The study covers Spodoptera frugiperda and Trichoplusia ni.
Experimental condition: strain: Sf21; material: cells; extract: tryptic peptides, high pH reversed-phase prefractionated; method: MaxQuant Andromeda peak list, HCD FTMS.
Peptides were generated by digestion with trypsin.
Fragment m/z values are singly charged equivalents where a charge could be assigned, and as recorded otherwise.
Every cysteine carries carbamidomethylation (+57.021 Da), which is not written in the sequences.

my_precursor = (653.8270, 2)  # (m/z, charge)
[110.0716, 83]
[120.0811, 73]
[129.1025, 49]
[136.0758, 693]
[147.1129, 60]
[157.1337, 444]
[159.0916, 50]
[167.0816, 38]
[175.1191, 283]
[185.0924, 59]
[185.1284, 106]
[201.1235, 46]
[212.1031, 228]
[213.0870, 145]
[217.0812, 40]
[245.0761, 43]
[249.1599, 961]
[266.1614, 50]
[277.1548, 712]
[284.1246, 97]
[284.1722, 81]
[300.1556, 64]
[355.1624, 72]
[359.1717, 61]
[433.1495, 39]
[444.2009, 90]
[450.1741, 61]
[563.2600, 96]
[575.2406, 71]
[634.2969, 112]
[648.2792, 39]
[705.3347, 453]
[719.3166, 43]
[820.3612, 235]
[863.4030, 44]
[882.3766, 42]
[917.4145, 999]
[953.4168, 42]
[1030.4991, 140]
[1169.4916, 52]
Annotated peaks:
175.1191: y1 +R
450.1741: y3 +CD
563.2600: y4 +L
634.2969: y5 +A
705.3347: y6 +A
820.3612: y7 +D
917.4145: y8 +P
1030.4991: y9 +L
277.1548: b2 +YL
433.1495: y3-NH3
249.1599: a2
157.1337: internal-AL-CO
185.0924: internal-PD-CO
185.1284: internal-AL
213.0870: internal-PD
284.1246: internal-PDA
355.1624: internal-PDAA
136.0758: Imm-Y
Putative peptide: YLLPDAALCDR
How sure: very strong
Modified residues: only the fixed ones | Monoisotopic mass: 1305.6387 Da | Precursor mass error: +0.6 ppm | Intensity explained: 80% | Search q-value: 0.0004